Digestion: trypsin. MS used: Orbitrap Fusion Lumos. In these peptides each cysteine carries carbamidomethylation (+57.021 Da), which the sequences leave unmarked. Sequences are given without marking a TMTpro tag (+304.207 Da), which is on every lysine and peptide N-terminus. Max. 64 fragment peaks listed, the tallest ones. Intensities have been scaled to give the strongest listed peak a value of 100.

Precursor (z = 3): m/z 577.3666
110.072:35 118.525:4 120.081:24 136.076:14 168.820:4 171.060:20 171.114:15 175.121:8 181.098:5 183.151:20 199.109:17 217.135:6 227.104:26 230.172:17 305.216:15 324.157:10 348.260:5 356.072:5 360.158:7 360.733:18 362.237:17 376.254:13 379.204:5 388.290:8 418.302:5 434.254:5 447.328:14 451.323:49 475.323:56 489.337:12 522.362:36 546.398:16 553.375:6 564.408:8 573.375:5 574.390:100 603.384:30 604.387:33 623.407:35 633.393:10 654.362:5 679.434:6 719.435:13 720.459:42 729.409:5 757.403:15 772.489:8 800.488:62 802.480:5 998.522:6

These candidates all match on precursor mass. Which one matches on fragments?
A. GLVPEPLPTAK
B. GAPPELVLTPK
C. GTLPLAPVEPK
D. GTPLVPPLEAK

A, namely GLVPEPLPTAK.

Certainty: high
Ions assigned:
* 171.114 = int(PT-CO)
* 181.098 = int(PT-H2O)
* 199.109 = int(PT)
* 227.104 = int(PE)
* 305.216 = tag ion
* 324.157 = int(PEP)
* 360.733 = y4^2+
* 362.237 = b1
* 447.328 = a2
* 451.323 = y1
* 475.323 = b2
* 522.362 = y2
* 546.398 = a3
* 574.390 = b3
* 623.407 = y3
* 720.459 = y4
* 772.489 = a5
* 800.488 = b5